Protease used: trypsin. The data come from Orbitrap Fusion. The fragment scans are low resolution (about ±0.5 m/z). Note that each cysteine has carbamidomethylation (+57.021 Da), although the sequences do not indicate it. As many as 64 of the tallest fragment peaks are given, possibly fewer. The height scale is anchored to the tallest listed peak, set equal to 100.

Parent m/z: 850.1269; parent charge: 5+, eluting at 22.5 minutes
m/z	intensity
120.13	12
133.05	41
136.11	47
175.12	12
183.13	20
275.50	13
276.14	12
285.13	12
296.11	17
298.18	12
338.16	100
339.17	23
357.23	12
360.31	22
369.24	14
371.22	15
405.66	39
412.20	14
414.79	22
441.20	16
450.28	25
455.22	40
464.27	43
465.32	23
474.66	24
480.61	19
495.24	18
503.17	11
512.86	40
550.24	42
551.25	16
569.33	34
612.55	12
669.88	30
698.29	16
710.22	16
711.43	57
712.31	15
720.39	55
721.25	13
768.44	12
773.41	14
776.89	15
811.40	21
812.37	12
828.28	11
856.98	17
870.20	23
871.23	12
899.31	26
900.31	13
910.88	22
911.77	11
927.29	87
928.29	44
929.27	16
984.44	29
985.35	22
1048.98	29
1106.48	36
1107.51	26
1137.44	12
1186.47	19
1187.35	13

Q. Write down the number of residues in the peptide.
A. Residues: 34.

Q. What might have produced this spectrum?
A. DRHDGCSVPISNTLCYCDEFCDRDDSSDCCPDYR
Confidence in the match: very high

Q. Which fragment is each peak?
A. 175.12 [y1 +R], 338.16 [y2 +Y], 550.24 [y4 +PD], 710.22 [y5 +C], 870.20 [y6 +C], 773.41 [y12^2], 910.88 [y14^2 +CD], 984.44 [y15^2 +F], 1048.98 [y16^2 +E], 1106.48 [y17^2 +D], 1186.47 [y18^2 +C], 371.22 [b6^2], 828.28 [b7 +S], 414.79 [b7^2], 927.29 [b8 +V], 464.27 [b8^2], 512.86 [b9^2 +P], 1137.44 [b10 +I], 569.33 [b10^2], 669.88 [b12^2 +SN], 720.39 [b13^2 +T], 776.89 [b14^2 +L], 856.98 [b15^2 +C], 899.31 [a8 or y20^3], 120.13 [immonium F], 136.11 [immonium Y], 551.25 [y4 iso1], 871.23 [y6 iso1], 928.29 [b8 iso1]

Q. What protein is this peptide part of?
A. RE01730p (Swim, Q7JWQ7, Drosophila melanogaster), residues 45 to 78.

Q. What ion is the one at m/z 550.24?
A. At m/z 550.24 the ion is y4, which denotes the last 4 residues (PDYR), charge 1+.

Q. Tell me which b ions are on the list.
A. b6, b7, b8, b9, b10, b12, b13, b14 and b15.

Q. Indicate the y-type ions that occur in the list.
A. y1, y2, y4, y5, y6, y12, y14, y15, y16, y17 and y18.